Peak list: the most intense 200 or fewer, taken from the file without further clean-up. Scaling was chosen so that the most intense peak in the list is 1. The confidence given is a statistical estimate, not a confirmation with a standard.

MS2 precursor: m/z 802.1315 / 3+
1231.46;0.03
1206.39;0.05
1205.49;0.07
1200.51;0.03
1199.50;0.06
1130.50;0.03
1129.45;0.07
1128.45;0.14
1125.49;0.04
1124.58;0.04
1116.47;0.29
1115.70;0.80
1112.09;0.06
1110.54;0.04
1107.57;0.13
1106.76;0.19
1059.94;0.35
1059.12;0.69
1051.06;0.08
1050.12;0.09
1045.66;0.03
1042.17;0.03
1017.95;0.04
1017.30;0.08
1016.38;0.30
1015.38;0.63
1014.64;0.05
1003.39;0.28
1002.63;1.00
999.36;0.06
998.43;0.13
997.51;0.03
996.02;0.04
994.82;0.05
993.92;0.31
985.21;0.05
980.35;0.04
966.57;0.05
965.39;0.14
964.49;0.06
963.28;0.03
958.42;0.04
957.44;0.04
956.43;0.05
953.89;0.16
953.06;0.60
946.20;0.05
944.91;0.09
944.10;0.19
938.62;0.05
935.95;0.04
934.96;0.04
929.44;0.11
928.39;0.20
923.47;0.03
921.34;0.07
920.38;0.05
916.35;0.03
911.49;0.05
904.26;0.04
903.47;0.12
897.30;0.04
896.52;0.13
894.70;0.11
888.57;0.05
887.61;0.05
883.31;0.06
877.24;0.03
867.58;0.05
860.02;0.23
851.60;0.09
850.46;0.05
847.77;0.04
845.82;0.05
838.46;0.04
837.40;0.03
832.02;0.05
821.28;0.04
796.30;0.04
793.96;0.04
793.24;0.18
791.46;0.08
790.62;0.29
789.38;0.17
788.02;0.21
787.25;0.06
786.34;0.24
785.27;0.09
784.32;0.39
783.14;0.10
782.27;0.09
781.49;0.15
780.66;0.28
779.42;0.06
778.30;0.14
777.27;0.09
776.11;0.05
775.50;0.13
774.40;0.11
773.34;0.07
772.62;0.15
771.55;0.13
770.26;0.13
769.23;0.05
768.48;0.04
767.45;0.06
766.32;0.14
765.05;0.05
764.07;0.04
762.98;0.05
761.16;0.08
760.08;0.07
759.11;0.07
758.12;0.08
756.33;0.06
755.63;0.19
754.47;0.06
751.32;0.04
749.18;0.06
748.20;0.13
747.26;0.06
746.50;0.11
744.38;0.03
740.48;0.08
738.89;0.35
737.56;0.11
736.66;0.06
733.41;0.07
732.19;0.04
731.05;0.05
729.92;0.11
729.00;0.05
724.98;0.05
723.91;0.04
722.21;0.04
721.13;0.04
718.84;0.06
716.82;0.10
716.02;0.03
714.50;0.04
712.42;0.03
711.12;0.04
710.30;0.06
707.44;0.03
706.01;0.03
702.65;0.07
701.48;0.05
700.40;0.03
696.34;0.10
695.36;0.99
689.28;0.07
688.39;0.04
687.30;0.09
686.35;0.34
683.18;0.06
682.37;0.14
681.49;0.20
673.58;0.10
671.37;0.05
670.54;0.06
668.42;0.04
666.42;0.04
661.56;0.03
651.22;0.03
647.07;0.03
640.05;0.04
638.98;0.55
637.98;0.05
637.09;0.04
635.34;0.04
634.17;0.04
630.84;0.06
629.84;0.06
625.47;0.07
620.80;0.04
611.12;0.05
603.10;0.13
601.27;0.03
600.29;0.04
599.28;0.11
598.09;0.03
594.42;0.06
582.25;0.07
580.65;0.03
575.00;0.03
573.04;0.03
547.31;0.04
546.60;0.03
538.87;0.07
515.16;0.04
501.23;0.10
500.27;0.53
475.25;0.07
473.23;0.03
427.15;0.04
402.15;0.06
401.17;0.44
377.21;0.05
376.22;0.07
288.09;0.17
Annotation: 288.09 = y2, 401.17 = y3, 402.15 = y3 isotope, 500.27 = y4, 501.23 = y4 isotope, 599.28 = y5, 638.98 = b9++, 686.35 = y6, 687.30 = y6 isotope, 695.36 = b10++, 729.92 = b11-H2O++, 738.89 = b11++, 860.02 = b13++, 903.47 = b14++, 928.39 = y8, 929.44 = y8 isotope, 944.10 = b15-H2O++, 953.06 = b15++, 998.43 = y9-NH3, 999.36 = y9-NH3 isotope, 1002.63 = b16++, 1015.38 = y9, 1016.38 = y9 isotope, 1050.12 = b17-H2O++, 1059.12 = b17++, 1115.70 = b18++
What it could be:
- K(tmt)FESEILEAISQNSVVIIR, 85%
- (tmt)-KFESEILEAISQNSVVIIR, 10%
Positional isomers that this scan does not fully resolve.
Elemental formula: C105[13C]4H183N26[15N]O33
Calculated mass: 2403.3576 Da
Error: +6.3 ppm
Matched intensity: 40%
Bond coverage: 9 of 18
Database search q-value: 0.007
Source protein: ATP-dependent RNA helicase A (DHX9, Q08211)
Organism: Homo sapiens
Measured neutral mass: 2403.373 Da
Order not fixed by the main ion series: K1-A9, Q12-N13

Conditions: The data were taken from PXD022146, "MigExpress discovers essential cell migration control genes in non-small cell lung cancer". The sample comes from Homo sapiens. Recorded for this sample: material: cultured cells (cell lysate); medium: RPMI with 10% FBS. The enzyme used for digestion was trypsin. How were the spectra acquired? On Orbitrap Fusion Lumos, using CID. Low-resolution MS/MS; allow 0.5 m/z on fragment masses.